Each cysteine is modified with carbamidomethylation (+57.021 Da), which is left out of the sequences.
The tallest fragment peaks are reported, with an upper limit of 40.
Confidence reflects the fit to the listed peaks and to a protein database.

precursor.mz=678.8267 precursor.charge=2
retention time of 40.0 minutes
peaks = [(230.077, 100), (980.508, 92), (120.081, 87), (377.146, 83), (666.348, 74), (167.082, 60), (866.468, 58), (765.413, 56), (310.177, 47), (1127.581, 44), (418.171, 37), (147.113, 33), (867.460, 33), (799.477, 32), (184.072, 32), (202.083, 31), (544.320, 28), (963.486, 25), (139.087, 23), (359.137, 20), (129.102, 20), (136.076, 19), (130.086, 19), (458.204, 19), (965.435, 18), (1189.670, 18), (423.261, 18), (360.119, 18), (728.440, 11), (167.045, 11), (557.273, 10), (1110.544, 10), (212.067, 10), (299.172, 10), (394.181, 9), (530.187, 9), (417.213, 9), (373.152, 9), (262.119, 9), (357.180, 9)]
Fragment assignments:
ion	m/z
y1 +K	147.11
y2 +Y	310.18
y3 +I	423.26
y5 +NE	666.35
y6 +V	765.41
y7 +T	866.47
y8 +N	980.51
y9 +F	1127.58
b2 +ND	230.08
b3 +F	377.15
y1-H2O	129.10
y1-NH3	130.09
y8-NH3	963.49
y9-NH3	1110.54
b2-H2O	212.07
b3-H2O	359.14
b3-NH3	360.12
a2	202.08
internal FN	262.12
internal NEI	357.18
immonium F	120.08
immonium Y	136.08
Shortlist:
#1 NDFNTVNEIYK (firm, 99%)
Mods: none; Chemical formula: C60H89N15O21; Theoretical neutral mass: 1355.6357 Da; Precursor mass error: +2.3 ppm; Share of listed intensity explained: 70%; From protein: 2-iminobutanoate/2-iminopropanoate deaminase (RIDA, P52758); Location: 87-97; Protein's organism: Homo sapiens; Precursor neutral mass: 1355.639 Da

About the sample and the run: The sample under study is from Homo sapiens. Method used for fragmentation: HCD.